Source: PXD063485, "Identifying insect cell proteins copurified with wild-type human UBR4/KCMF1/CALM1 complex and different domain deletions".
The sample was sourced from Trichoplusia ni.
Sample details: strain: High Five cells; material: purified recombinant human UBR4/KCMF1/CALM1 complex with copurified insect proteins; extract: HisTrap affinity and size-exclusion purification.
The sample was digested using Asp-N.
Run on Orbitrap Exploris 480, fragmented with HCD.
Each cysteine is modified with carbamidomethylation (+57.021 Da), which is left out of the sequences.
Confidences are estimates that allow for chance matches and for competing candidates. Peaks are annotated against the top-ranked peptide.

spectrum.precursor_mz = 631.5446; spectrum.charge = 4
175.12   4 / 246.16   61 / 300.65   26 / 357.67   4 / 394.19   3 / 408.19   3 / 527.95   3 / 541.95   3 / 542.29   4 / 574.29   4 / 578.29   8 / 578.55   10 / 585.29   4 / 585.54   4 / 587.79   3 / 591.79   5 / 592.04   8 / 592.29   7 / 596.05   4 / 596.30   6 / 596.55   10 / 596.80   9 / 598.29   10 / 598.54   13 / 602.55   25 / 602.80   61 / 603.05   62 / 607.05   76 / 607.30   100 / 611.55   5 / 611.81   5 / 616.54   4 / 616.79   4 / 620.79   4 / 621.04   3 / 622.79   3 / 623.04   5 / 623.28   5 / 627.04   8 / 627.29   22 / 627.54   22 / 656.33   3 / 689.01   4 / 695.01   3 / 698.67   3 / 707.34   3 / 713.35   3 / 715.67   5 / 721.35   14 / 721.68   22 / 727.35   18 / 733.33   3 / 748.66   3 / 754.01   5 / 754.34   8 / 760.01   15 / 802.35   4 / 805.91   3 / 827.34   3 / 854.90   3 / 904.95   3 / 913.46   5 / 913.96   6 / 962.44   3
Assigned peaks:
175.12 y1+ +R
246.16 y2+ +A
733.33 y6+
854.90 y14++
962.44 y16++ +NT
300.65 b5++
357.67 b6++ +N
408.19 b7++ +T
656.33 b12++
541.95 b14+++ +RR
721.68 b18+++
760.01 b19+++ +D
802.35 y7-H3PO4+
805.91 y14-H3PO4++
913.46 y16-H3PO4++
607.05 p-H3PO4++++
627.04 p-H2O++++
627.29 p-NH3++++
542.29 b14+++ isotope
607.30 p-H3PO4++++ isotope
627.54 p-NH3++++ isotope
913.96 y16-H3PO4++ isotope
Hits: {"DRRGDNTPAKAERRS(ph)WGEDAR": "good, 90%"}
PTMs: phosphorylation on S15
Elemental formula: C98H160N39O38P
Share of listed intensity explained: 52%
Cleavages seen: 9 of 20
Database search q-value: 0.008
Residues whose order the peaks leave open: D1-D5, P8-E12, W16-E18